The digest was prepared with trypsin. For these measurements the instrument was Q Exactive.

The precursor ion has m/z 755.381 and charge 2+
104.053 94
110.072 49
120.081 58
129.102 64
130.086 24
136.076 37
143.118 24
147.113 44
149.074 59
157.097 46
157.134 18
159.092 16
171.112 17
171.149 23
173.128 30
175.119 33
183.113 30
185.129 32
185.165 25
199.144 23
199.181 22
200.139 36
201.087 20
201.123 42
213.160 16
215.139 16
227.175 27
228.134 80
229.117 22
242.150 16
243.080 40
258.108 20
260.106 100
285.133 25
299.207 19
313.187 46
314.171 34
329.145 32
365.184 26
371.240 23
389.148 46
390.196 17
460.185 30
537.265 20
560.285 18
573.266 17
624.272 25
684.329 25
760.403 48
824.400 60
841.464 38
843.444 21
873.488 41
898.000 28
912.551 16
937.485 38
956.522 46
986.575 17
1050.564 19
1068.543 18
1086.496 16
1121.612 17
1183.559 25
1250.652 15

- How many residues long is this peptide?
  A total of 13 residues.

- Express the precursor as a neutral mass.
  1508.747 Da [(m/z − 1.00728) × 2].

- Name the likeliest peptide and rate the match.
  MQEALISLMQM[Oxidation]AK [good, 85%]; MQEALISLM[Oxidation]QMAK [speculative, 15%]
The fragments leave the site open.

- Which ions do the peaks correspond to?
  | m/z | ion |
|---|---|
| 260.11 | b2 |
| 104.05 | M immonium |
| 129.10 | y1-H2O |
| 824.40 | y7 |
| 760.40 | y7-CH4SO |
| 389.15 | b3 |
| 147.11 | y1 |
| 201.12 | y2-NH3 |
| 873.49 | y8-CH4SO |
| 243.08 | b2-NH3 |
| 937.49 | y8 |
| 200.14 | y2-H2O |
| 314.17 | internal EAL |
| 329.15 | internal QEA |
| 460.19 | b4 |
| 365.18 | y3 |
| 130.09 | y1-NH3 |
| 1050.56 | y9 |
| 560.29 | y5-CH4SO |
| 1121.61 | y10 |
| 986.58 | y9-CH4SO |
| 573.27 | b5 |
| 1250.65 | y11 |
Further peaks fit a co-eluting peptide: VGAVDGDIVFFGADK, 2+, precursor 755.38. Ions: b2 157.10, b3 228.13, y4 390.20, y5 537.27, y11 1183.56